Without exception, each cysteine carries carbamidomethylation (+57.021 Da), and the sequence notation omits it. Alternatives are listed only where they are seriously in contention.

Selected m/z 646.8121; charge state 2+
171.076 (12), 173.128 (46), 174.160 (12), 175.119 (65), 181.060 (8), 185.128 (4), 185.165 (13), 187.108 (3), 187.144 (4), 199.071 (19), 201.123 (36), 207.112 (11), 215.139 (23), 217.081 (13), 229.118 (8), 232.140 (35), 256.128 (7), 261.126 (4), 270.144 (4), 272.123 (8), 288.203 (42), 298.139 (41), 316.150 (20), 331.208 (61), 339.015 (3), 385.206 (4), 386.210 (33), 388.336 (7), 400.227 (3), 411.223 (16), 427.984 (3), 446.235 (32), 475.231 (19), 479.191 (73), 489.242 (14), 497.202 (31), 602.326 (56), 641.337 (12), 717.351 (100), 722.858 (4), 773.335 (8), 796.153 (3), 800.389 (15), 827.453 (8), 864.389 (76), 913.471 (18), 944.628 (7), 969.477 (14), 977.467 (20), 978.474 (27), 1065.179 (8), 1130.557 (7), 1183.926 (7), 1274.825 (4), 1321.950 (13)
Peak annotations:
ion	m/z
y1 +R	175.119
y2 +G	232.140
y3 +V	331.208
y4 +N(+0.98)	446.235
y6 +GV	602.326
y7 +D	717.351
y8 +M(+15.99)	864.389
y9 +L	977.467
y9 2+	489.242
b2 +ES	217.081
b3 +V	316.150
y8-CH4SO	800.389
y9-CH4SO	913.471
b2-H2O	199.071
b3-H2O	298.139
b4-H2O	411.223
int. SV	187.108
int. LM(+15.99)	261.126
int. DGV	272.123
First choice: ESVLM(+15.99)DGVN(+0.98)VGR 99%
Error: +1.4 ppm
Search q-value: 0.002
Neutral mass: 1291.610 Da

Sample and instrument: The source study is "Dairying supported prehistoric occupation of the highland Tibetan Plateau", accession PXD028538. The sample: extract: SP3 protein extraction, tryptic peptides. Proteins were cut into peptides with trypsin. For these measurements the instrument was Q Exactive.